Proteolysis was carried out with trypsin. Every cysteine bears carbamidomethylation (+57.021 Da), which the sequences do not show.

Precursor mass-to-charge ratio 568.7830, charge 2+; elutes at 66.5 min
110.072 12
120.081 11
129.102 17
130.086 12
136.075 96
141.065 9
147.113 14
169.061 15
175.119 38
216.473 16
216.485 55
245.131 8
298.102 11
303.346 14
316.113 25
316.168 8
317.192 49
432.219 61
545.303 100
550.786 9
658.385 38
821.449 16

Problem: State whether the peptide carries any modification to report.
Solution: Yes, the peptide carries deamidation on N7.

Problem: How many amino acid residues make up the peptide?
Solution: It contains 10 residues.

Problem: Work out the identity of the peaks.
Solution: 175.119 -> y1, 317.192 -> y3, 432.219 -> y4, 545.303 -> y5, 658.385 -> y6, 821.449 -> y7, 316.113 -> b3, 169.061 -> b2-H2O, 298.102 -> b3-H2O, 136.075 -> imm. Y

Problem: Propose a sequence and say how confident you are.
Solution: EGEYILN[+0.9840]AAR (0.99)

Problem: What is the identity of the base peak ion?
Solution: The peak at m/z 545.303 is assigned to y5, which represents the last 5 residues (LNAAR), charge 1+.